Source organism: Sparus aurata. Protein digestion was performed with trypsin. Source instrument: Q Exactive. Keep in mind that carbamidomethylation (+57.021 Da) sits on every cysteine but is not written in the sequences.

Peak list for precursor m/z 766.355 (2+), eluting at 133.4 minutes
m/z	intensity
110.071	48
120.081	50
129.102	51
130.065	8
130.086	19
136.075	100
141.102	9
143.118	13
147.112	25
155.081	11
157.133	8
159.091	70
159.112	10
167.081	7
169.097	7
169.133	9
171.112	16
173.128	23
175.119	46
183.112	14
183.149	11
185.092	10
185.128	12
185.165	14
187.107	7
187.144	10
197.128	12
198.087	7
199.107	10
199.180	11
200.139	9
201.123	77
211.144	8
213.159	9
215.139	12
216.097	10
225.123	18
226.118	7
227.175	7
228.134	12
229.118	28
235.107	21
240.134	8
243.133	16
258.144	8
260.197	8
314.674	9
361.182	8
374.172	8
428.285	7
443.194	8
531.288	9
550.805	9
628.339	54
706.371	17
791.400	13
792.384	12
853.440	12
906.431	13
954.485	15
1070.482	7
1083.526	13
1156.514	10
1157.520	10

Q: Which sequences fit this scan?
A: DFWETFGSNTSLK
Posterior probability: 0.99

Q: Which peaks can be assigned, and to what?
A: 159.091 imm. W, 129.102 y1-H2O, 120.081 imm. F, 147.112 y1, 235.107 a2, 130.086 y1-NH3, 706.371 y7, 954.485 y9, 1083.526 y10, 853.440 y8, 260.197 y2

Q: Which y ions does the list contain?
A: y1, y2, y7, y8, y9 and y10.